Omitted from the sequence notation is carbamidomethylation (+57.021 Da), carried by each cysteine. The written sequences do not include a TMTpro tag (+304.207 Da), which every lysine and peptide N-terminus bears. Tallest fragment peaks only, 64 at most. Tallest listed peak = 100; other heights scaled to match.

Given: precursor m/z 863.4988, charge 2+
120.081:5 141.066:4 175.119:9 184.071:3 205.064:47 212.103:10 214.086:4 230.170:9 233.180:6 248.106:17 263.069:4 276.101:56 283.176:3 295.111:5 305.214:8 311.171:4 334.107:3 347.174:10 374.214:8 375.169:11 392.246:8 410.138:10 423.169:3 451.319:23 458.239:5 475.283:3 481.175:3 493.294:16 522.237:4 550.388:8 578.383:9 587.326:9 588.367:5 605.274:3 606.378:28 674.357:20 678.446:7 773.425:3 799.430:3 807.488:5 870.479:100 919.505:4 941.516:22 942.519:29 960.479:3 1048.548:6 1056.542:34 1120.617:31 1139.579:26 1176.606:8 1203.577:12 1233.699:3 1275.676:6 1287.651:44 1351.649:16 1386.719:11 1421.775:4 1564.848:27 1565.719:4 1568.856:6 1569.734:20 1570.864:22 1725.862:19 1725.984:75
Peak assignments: {"451.319": "y1 +K", "550.388": "y2 +V", "678.446": "y3 +Q", "807.488": "y4 +E", "1120.617": "y7 +PSE", "1233.699": "y8 +L", "392.246": "b1 +S", "493.294": "b2 +T", "606.378": "b3 +L", "919.505": "b6 +PSE", "1048.548": "b7 +E", "1176.606": "b8 +Q", "1275.676": "b9 +V", "475.283": "b2-H2O", "588.367": "b3-H2O", "578.383": "a3", "1725.984": "precursor", "305.214": "intact tag"}
Match: STLPSEEQVK
Reliability: 99%
Elemental formula: C63[13C]14H130N14[15N]4O25
Error: +1.4 ppm
Explained intensity: 27%
Backbone bonds with an ion: 7 of 9
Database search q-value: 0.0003
Protein match: Protein sel-1 homolog 1 (SEL1L, A0A9F2WH90)
Position in protein: 48-57
Neutral mass: 1724.983 Da
Order not shown by the fragments: P4-E6

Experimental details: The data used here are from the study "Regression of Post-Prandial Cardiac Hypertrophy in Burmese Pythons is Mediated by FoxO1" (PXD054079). The sample is from Python bivittatus. The sample: material: heart ventricle tissue; mixed: pooled feeding timepoints (TMT multiplex). Peptides were produced with trypsin as the protease. Spectra from Q Exactive HF-X. Multiply charged fragments may be listed at their singly charged m/z, since the data were charge-deconvoluted.